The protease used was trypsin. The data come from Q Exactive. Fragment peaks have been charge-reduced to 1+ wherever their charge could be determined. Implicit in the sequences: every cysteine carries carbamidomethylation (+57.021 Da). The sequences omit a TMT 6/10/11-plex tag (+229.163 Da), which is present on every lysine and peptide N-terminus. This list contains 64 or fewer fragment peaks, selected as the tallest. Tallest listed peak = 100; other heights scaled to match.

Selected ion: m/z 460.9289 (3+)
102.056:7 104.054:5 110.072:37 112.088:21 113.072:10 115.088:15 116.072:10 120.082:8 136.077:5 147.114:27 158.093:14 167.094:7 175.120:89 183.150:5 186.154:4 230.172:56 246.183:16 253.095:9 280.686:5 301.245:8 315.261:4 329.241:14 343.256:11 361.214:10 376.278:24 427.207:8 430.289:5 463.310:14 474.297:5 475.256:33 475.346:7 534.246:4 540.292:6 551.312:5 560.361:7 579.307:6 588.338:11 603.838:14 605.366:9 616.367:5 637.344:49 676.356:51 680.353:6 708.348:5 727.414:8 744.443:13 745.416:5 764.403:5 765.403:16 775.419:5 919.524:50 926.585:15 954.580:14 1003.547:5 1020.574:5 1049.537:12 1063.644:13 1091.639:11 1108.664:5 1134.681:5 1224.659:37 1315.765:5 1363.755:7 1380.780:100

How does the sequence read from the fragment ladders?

The precursor appears at m/z 460.9289 with charge 3+; its neutral mass is 1379.765 Da.

y series, C-terminal end first, starting from the mass of water plus a proton (19.018):
y1 175.120: +156.102 = R
y3 427.207: +252.087 = a gap consistent with D + H
y4 540.292: +113.085 = L/I
y5 637.344: +97.052 = P
y ion 1020.574: +383.230 = a gap, left open
The gap from the last y ion to the whole peptide (MH+) is 360.20, which corresponds to M with the terminal +229.16

b ions: N-terminus first, starting mass one proton (1.007):
b1 361.214: +360.207 = M with the terminal +229.16
b2 475.256: +114.042 = N
b3 588.338: +113.082 = L/I
b4 744.443: +156.105 = R
b6 954.580: +210.137 = a gap consistent with L/I + P
b7 1091.639: +137.059 = H
Difference between MH+ less water and the last b ion: 271.12 = a gap consistent with D + R

Given the precursor mass, the b ion at 1091.639 and the y ion at 175.120 break bonds that are 115.02 apart: D

Peptide: MNLRPLHDR | calculated mass: 1379.766 Da. Caveat: nothing in these steps tells L from I.

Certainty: 0.95
Next best: MNIRPLHDR, probability 0.05
Fragment matches for the first candidate: M immonium = 104.054; H immonium = 110.072; R-NH3 immonium = 112.088; y1-NH3 = 158.093; y1 = 175.120; intact tag = 230.172; b1 = 361.214; y3 = 427.207; b2 = 475.256; y4 = 540.292; b3 = 588.338; b8²⁺ = 603.838; y5 = 637.344; b4-NH3 = 727.414; b4 = 744.443; a6 = 926.585; b6 = 954.580; y8-NH3 = 1003.547; y8 = 1020.574; a7 = 1063.644; b7 = 1091.639; prec = 1380.780